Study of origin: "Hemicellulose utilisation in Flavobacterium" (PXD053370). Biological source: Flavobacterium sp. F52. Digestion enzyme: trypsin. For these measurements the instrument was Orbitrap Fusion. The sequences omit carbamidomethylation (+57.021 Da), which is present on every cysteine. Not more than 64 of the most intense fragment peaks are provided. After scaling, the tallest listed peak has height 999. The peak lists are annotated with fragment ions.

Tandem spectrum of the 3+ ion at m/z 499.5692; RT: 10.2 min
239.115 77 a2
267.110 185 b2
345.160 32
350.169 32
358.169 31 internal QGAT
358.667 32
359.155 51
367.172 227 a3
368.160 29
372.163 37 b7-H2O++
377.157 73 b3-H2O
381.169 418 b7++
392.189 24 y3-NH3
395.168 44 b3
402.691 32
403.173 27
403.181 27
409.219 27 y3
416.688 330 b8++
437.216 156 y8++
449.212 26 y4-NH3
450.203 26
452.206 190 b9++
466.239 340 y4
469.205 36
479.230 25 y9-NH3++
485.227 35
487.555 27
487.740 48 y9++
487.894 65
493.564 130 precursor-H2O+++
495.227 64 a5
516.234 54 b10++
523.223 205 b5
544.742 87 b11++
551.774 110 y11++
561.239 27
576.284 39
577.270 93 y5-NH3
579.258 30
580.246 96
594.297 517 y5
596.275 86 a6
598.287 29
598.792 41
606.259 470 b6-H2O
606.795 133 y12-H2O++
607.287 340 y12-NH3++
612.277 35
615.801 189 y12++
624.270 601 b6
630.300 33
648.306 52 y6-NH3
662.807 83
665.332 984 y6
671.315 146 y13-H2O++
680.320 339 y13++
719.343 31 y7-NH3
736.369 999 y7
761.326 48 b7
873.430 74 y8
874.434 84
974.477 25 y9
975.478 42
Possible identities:
1) HEQGATHAAQGYAR (0.99)
Modified residues: none; Formula: C62H93N23O21; Share of listed intensity explained: 89%; Bond coverage: 10 of 13; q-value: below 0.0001; Observed mass: 1495.686 Da